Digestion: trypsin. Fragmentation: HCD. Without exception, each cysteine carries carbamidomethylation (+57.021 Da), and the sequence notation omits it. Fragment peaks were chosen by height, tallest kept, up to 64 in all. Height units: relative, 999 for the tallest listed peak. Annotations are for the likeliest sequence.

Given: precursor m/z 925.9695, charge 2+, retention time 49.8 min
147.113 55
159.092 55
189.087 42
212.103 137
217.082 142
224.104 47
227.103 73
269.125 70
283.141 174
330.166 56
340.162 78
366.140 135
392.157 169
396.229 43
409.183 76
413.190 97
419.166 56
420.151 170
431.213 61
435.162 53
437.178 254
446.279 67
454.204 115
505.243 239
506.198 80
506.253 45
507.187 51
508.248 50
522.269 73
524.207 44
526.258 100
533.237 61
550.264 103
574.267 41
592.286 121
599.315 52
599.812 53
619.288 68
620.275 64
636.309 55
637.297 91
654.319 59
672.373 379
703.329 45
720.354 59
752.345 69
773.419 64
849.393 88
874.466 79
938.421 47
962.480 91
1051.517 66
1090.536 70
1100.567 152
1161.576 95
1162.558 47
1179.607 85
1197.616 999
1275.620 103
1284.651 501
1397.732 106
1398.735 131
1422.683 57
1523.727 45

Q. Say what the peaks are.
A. y1 at 147.113, imm(W) at 159.092, internal PN at 212.103, internal PE at 227.103, b3 at 269.125, internal PNA at 283.141, internal GPNA at 340.162, b4-NH3 at 366.140, b5-NH3 at 437.178, y3 at 446.279, b5 at 454.204, b6-NH3 at 550.264, y10 2+ at 599.315, y10 2+ isotope at 599.812, b7-H2O at 636.309, b7-NH3 at 637.297, b7 at 654.319, y5 at 672.373, y6 at 773.419, y7 at 874.466, y9 at 1100.567, y10-H2O at 1179.607, y10 at 1197.616, y11 at 1284.651, y12 at 1397.732, y12 isotope at 1398.735

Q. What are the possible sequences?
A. NGPNALSPPETTPEWIK
Confidence: firm, 98%
Lower-ranked matches: none
Apparently also in the isolation window: SEITFNAQLEQSTEQK (2+), giving b2 at 217.082, b3 at 330.166, b4 at 431.213, y6 at 720.354, y7 at 849.393, y8 at 962.480, y9 at 1090.536, y10 at 1161.576, y11 at 1275.620, y12 at 1422.683, y13 at 1523.727